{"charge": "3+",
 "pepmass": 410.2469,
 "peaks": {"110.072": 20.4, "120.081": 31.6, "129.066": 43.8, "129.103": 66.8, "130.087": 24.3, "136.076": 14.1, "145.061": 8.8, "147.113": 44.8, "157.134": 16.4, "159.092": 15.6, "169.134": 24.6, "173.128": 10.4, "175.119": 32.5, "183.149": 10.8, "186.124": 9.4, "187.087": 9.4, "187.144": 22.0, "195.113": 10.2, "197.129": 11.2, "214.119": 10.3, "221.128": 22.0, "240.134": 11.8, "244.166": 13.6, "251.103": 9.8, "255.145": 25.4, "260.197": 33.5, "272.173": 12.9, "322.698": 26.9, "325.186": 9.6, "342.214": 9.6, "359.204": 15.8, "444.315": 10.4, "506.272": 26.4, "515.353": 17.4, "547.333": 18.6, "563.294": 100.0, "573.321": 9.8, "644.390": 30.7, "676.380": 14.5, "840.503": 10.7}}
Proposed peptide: KVNVDGTAAIIK (99%)
Matched intensity: 28%; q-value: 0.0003; Neutral mass: 1227.719 Da; Stretches of unproven order: K1-N3, V4-T7
Fragment matches: y1-H2O at 129.103 | y1-NH3 at 130.087 | y1 at 147.113 | y3++ at 187.144 | y2 at 260.197 | b3-NH3 at 325.186 | b3 at 342.214 | y4 at 444.315 | y5 at 515.353

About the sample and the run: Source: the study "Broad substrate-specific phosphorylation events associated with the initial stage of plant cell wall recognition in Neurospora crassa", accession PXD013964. Sample from Neurospora crassa. Sample conditions: strain: FGSC 2489; genotype: wild type; medium: Vogel's salts, pre-grown on 2% sucrose; treatment: D-galacturonic acid + L-rhamnose; dose: 1 mM each; time: 2 minute. Digested with trypsin. MS instrument: Q Exactive.